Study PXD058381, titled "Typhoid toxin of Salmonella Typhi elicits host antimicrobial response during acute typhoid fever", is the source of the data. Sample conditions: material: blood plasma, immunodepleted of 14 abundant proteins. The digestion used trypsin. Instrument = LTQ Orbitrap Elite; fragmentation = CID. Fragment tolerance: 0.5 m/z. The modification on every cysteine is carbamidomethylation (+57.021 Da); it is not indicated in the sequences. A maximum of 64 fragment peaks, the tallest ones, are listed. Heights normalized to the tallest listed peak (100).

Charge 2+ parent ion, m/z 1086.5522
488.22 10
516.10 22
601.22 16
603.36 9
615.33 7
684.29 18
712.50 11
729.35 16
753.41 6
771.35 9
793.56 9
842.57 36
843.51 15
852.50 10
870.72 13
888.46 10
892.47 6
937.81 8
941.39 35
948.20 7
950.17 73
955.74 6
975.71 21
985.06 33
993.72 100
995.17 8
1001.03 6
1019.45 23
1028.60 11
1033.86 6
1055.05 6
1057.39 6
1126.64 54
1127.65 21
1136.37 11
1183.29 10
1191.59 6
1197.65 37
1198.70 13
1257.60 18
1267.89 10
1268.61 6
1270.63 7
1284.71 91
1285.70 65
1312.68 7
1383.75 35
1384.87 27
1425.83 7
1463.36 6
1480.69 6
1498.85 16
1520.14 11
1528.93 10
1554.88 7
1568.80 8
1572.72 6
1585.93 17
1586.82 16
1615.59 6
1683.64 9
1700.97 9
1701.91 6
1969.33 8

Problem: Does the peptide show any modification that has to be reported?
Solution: Nope.

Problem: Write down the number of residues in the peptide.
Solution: A total of 21 residues.

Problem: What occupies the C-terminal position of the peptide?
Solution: K = lysine.

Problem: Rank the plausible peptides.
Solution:
* SVSPTDSDVSAGNILQLFHGK | 0.99

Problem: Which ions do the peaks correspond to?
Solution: y4 at 488.22, y5 at 601.22, y6-NH3 at 712.50, y6 at 729.35, b8-H2O at 771.35, y15^2 at 793.56, y7 at 842.57, y7 M+1 at 843.51, b9 at 888.46, y17-H2O^2 at 892.47, y18^2 at 950.17, y8 at 955.74, b19^2 at 985.06, y19^2 at 993.72, b11-H2O at 1028.60, y10 at 1126.64, y10 M+1 at 1127.65, y11 at 1197.65, y11 M+1 at 1198.70, y12 at 1284.71, y12 M+1 at 1285.70, b14-H2O at 1312.68, y13 at 1383.75, y13 M+1 at 1384.87, b15-H2O at 1425.83, y14-H2O at 1480.69, y14 at 1498.85, b16-NH3 at 1554.88, y15-NH3 at 1568.80, y15 at 1585.93, y15 M+1 at 1586.82, y16 at 1700.97, y16 M+1 at 1701.91

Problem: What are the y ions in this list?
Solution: y4, y5, y6, y7, y8, y10, y11, y12, y13, y14, y15, y16, y18 and y19.

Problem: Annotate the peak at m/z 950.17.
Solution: m/z 950.17, ion y18^2, the last 18 residues (PTDSDVSAGNILQLFHGK), charge 2+.

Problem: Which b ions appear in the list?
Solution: b9 and b19.

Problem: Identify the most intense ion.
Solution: The ion at m/z 993.72 is y19^2, corresponding to the last 19 residues (SPTDSDVSAGNILQLFHGK), charge 2+.